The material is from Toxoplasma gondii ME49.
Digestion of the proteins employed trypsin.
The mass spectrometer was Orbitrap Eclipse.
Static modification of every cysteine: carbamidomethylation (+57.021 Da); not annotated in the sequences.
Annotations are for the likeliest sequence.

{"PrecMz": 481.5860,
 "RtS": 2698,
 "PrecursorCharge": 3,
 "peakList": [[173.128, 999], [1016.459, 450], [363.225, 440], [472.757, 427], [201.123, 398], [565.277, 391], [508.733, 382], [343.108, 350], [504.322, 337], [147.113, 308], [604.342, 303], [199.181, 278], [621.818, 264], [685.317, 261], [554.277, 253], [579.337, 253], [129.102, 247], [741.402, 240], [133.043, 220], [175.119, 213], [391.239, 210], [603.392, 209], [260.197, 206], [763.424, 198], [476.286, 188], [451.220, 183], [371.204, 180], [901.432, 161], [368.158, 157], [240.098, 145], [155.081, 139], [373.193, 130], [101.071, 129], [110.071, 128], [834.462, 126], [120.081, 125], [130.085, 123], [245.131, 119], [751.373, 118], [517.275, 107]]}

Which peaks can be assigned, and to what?
175.119 -> y1; 476.286 -> y4; 604.342 -> y5; 741.402 -> y6; 371.204 -> y6^2+; 901.432 -> y7; 451.220 -> y7^2+; 1016.459 -> y8; 508.733 -> y8^2+; 565.277 -> y9^2+; 621.818 -> y10^2+; 201.123 -> b2; 173.128 -> a2; 101.071 -> immonium Q; 110.071 -> immonium H; 133.043 -> immonium C(cam)

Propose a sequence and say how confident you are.
1) SLLIDCHQTLSR | 99%

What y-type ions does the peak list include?
y1, y4, y5, y6, y7, y8, y9 and y10.

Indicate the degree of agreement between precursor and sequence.
Calculated m/z 481.5855 implies an error of +1.0 ppm.

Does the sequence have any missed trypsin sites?
None present.